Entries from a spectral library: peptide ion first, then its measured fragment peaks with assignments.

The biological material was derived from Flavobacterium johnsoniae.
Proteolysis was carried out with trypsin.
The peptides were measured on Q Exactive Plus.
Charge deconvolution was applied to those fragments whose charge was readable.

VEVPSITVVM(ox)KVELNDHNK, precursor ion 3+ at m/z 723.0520
  157.097;3 <PS-CO internal>
  159.091;11
  185.092;5 <PS internal>
  201.123;22 <a2>
  215.138;6 <IT internal>
  225.098;5
  229.118;61 <b2>
  244.165;5
  272.070;5
  280.165;4
  290.079;4
  301.187;3
  328.185;4 <b3>
  381.212;4
  398.216;10 <y3>
  480.281;5
  498.294;4 <PSITV internal>
  592.991;4
  597.361;4 <PSITVV internal>
  740.380;4
  823.423;6
  828.441;3 <y14++>
  869.409;10 <y7>
  889.477;3
  904.917;3
  911.447;4
  968.474;8 <y8>
  1009.479;13
  1096.571;6 <y9>
  1156.553;7
  1179.611;5 <y10-CH4SO>
  1243.610;3 <y10>
  1278.677;6 <y11-CH4SO>
  1342.675;4 <y11>
  1442.741;13
  1542.801;10 <y13>
  1742.902;16 <y15>
  1775.961;29 <y16-CH4SO>
  1839.959;100 <y16>
  1939.025;10 <y17>
Estimated confidence: 99%